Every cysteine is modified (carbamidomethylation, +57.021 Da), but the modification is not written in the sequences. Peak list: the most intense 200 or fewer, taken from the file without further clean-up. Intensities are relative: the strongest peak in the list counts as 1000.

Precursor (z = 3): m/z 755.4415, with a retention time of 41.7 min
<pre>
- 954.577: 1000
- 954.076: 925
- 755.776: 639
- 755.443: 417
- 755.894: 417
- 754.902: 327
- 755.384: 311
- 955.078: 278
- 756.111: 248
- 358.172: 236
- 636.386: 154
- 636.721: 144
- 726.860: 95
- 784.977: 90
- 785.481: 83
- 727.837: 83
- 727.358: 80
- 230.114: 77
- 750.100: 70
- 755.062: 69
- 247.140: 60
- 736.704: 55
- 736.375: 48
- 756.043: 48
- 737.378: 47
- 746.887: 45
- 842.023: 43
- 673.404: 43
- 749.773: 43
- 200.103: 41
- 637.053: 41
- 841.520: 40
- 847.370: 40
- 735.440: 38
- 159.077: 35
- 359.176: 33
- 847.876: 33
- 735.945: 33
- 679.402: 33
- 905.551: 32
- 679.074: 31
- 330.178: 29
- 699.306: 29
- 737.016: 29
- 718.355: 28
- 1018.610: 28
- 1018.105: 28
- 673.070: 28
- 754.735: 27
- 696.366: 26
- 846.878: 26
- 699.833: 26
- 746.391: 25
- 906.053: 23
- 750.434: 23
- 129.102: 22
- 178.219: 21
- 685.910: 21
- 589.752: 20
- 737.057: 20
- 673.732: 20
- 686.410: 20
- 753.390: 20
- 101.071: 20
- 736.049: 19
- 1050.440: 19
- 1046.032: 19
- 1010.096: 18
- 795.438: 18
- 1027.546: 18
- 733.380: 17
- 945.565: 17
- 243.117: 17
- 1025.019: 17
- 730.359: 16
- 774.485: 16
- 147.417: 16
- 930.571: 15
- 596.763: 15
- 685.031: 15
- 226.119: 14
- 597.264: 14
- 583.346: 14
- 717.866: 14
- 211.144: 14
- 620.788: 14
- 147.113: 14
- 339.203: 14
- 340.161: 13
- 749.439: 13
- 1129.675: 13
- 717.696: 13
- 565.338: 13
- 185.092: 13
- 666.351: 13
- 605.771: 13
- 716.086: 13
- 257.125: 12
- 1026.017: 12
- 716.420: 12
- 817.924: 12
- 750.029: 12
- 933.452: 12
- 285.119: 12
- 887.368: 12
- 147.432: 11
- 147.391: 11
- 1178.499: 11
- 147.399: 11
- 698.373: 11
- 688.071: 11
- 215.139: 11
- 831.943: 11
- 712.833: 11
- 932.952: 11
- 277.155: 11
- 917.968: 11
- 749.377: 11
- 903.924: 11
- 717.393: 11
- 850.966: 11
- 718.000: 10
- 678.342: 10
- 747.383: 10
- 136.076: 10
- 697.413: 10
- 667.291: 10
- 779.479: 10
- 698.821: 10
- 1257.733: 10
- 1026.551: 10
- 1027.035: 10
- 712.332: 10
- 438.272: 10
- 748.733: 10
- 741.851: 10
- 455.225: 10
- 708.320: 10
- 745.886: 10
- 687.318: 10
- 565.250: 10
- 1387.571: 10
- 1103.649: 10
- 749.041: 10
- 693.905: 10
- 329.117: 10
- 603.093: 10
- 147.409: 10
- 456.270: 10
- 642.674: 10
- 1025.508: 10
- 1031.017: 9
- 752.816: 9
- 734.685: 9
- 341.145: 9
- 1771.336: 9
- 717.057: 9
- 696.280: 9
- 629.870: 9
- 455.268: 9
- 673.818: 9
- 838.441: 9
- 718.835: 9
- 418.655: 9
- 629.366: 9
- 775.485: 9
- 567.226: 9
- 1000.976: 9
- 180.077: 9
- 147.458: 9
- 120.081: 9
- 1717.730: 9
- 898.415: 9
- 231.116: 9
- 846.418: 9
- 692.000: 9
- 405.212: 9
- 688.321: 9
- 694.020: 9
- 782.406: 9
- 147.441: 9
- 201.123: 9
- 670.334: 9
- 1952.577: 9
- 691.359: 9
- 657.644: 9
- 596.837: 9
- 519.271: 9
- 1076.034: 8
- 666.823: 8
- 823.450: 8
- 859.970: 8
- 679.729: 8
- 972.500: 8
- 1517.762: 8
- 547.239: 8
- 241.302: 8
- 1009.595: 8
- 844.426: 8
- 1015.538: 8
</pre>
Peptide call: TGAQPQIVVLQGAAGVGKTTLVR - 99%
Calculated mass: 2263.3012 Da; Precursor mass error: +0.6 ppm; Neutral mass: 2263.303 Da; Order taken from the database: T1-G2, G12-A14, G15-V16, G17-R23
Labelled peaks: 774.485 (y7), 930.571 (y9 +GV), 1129.675 (y12 +GAA), 565.338 (y12²⁺), 1257.733 (y13 +Q), 629.366 (y13²⁺), 685.910 (y14²⁺ +L), 735.440 (y15²⁺ +V), 784.977 (y16²⁺ +V), 841.520 (y17²⁺ +I), 905.551 (y18²⁺ +Q), 954.076 (y19²⁺ +P), 1018.105 (y20²⁺ +Q), 679.074 (y20³⁺), 159.077 (b2 +TG), 230.114 (b3 +A), 358.172 (b4 +Q), 455.225 (b5 +P), 696.366 (b7 +QI), 795.438 (b8 +V), 945.565 (y19-NH3²⁺), 1009.595 (y20-NH3²⁺), 340.161 (b4-H2O), 341.145 (b4-NH3), 330.178 (a4), 749.439 (parent-H2O³⁺), 749.773 (parent-NH3³⁺), 755.443 (parent³⁺), 200.103 (internal AQ), 215.139 (internal TL), 226.119 (internal QP), 257.125 (internal GAQ), 339.203 (internal PQI), 438.272 (internal PQIV), 101.071 (Imm-Q), 231.116 (b3+i), 359.176 (b4+i), 629.870 (y13²⁺+i), 679.402 (y20³⁺+i), 686.410 (y14²⁺+i), 735.945 (y15²⁺+i), 750.100 (parent-NH3³⁺+i), 750.434 (parent-NH3³⁺+2i), 755.776 (parent³⁺+i), 756.111 (parent³⁺+2i), 775.485 (y7+i), 785.481 (y16²⁺+i), 842.023 (y17²⁺+i), 906.053 (y18²⁺+i), 954.577 (y19²⁺+i), 955.078 (y19²⁺+2i), 1010.096 (y20-NH3²⁺+i), 1018.610 (y20²⁺+i)

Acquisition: Recorded for this sample: run type: standard. Fragmentation | HCD. Sample: chemically synthesised peptides.